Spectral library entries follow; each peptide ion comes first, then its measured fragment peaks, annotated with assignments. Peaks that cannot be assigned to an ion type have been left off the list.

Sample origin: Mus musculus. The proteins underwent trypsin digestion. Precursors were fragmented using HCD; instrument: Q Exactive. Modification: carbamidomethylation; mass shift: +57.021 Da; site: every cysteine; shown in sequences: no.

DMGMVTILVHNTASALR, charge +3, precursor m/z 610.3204
219.080 / 1.000 a2
247.076 / 0.216 b2
304.097 / 0.807 b3
541.313 / 0.170 y10^2
697.907 / 0.360 y13^2
732.403 / 0.332 y7
869.462 / 0.816 y8
968.531 / 0.531 y9
1081.615 / 0.302 y10
Estimated confidence: 99%

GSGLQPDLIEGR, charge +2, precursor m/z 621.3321
86.097 / 0.863 immonium L/I
101.071 / 0.159 immonium Q
102.055 / 0.067 immonium E
143.118 / 0.125 int(GL-CO)
171.113 / 0.072 int(GL)
175.119 / 0.164 y1
184.072 / 0.133 b3-H2O
202.082 / 0.093 b3
232.140 / 0.125 y2
242.150 / 0.070 int(LQ)
287.171 / 0.259 a4
315.165 / 0.153 b4
425.214 / 0.063 b5-H2O
443.223 / 0.075 b5
455.246 / 0.070 y8-H2O^2
587.352 / 0.125 y5
799.431 / 1.000 y7
927.490 / 0.160 y8
Estimated confidence: 99%